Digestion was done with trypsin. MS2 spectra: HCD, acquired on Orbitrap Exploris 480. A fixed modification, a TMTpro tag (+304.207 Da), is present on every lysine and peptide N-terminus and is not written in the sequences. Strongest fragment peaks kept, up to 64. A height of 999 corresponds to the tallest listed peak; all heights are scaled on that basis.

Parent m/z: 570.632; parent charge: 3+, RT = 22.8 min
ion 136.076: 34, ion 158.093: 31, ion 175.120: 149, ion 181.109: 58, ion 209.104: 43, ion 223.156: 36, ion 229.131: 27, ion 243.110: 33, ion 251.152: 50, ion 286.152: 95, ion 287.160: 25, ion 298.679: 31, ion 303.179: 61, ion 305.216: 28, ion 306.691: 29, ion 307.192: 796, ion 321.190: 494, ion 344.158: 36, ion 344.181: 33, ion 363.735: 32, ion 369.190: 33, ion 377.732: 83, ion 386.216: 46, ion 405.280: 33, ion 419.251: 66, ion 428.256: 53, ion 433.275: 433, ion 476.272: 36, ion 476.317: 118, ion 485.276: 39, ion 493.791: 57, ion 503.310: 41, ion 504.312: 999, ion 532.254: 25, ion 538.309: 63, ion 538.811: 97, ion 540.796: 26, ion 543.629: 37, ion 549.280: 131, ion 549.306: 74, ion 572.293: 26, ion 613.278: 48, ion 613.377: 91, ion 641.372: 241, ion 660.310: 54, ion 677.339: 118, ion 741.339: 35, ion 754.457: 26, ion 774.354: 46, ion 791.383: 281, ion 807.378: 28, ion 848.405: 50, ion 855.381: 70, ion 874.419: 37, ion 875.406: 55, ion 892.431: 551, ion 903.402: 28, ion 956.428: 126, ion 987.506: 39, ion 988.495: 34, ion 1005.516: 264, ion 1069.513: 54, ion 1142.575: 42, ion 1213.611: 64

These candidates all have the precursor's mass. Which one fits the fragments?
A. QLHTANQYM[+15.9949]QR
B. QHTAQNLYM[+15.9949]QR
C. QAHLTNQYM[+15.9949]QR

QAHLTNQYM[+15.9949]QR, choice C. Match counts for b and y ions: 9 for A, 5 for B and 16 for C.

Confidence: very strong
Labelled peaks: [(136.076, "imm(Y)"), (158.093, "y1-NH3"), (175.120, "y1"), (181.109, "int AH-CO"), (209.104, "int AH"), (223.156, "int HL-CO"), (243.110, "int NQ"), (251.152, "int HL"), (286.152, "y2-NH3"), (303.179, "y2"), (305.216, "cleaved tag"), (321.190, "b3++"), (344.158, "int TNQ"), (377.732, "b4++"), (386.216, "y3-CH4SO"), (405.280, "a1"), (419.251, "b5-H2O++"), (428.256, "b5++"), (433.275, "b1"), (476.272, "b6-H2O++"), (476.317, "a2"), (485.276, "b6++"), (504.312, "b2"), (540.796, "b7-NH3++"), (549.280, "y4-CH4SO"), (549.306, "b7++"), (613.278, "y4"), (613.377, "a3"), (641.372, "b3"), (677.339, "y5-CH4SO"), (741.339, "y5"), (754.457, "b4"), (791.383, "y6-CH4SO"), (855.381, "y6"), (892.431, "y7-CH4SO"), (956.428, "y7"), (1005.516, "y8-CH4SO"), (1069.513, "y8"), (1142.575, "y9-CH4SO"), (1213.611, "y10-CH4SO")]